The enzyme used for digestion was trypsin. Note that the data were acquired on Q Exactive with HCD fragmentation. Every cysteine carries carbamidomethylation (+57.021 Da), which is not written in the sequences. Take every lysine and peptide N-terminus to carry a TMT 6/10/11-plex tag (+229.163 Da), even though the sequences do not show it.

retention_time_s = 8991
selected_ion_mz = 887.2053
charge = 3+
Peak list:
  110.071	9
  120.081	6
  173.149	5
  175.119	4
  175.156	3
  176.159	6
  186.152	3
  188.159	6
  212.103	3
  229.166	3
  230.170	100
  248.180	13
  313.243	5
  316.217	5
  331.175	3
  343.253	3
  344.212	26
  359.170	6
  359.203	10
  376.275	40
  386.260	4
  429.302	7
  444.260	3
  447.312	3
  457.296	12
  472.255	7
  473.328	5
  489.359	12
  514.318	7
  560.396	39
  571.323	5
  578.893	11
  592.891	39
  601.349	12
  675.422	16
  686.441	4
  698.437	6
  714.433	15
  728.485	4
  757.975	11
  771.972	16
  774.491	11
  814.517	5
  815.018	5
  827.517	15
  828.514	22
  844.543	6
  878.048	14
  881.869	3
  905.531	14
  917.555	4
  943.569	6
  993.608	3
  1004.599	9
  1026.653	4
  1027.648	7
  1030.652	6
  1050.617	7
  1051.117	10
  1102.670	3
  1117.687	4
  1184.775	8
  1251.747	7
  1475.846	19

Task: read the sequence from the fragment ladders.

With a charge of 3+, the precursor at m/z 887.2053 amounts to 2658.594 Da as a neutral molecule.

y ions, from the C-terminus, starting at water plus a proton (19.018):
y1 376.275: +357.257 = K(+229.16)
y2 489.359: +113.084 = L/I
y3 560.396: +71.037 = A
y4 675.422: +115.026 = D
y5 774.491: +99.069 = V
y6 905.531: +131.040 = M
y7 1004.599: +99.068 = V
y8 1117.687: +113.088 = L/I
y? 1475.846: +358.159 = an open gap
Going from the last y ion to the whole peptide (MH+): 1183.76 = an open gap

With a proton (1.007) as the starting point, the b ladder from the N-terminus reads:
b1 344.212: +343.205 = N with the terminal +229.16
b2 457.296: +113.084 = L/I
b3 514.318: +57.022 = G
b4 601.349: +87.031 = S
b5 714.433: +113.084 = L/I
b6 827.517: +113.084 = L/I
b7 1184.775: +357.258 = K(+229.16)

Putting the steps together: NLGSLLK<358.159>LVMVDALK. This is not a full sequence. I and L are not distinguished.

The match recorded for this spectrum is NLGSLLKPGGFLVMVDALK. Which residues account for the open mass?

- PGGF: calculated 358.164, observed 358.159
Its calculated mass is 2658.612 Da, and the precursor gives 2658.594.

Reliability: 0.90
Explained peaks: imm(F) (120.081) | PGG internal (212.103) | intact tag (230.170) | a1 (316.217) | b1 (344.212) | PGGF internal (359.170) | y1 (376.275) | a2 (429.302) | y6-H2O^2+ (444.260) | b2 (457.296) | PGGFL internal (472.255) | y2 (489.359) | b3 (514.318) | y3 (560.396) | PGGFLV internal (571.323) | b7^2+ (592.891) | b4 (601.349) | y4 (675.422) | a5 (686.441) | b10^2+ (698.437) | b5 (714.433) | b11^2+ (771.972) | y5 (774.491) | b6 (827.517) | b12^2+ (828.514) | b13^2+ (878.048) | y6 (905.531) | b14^2+ (943.569) | y7 (1004.599) | b16^2+ (1050.617) | b16^2+ isotope (1051.117) | y8 (1117.687) | b7 (1184.775) | y12 (1475.846)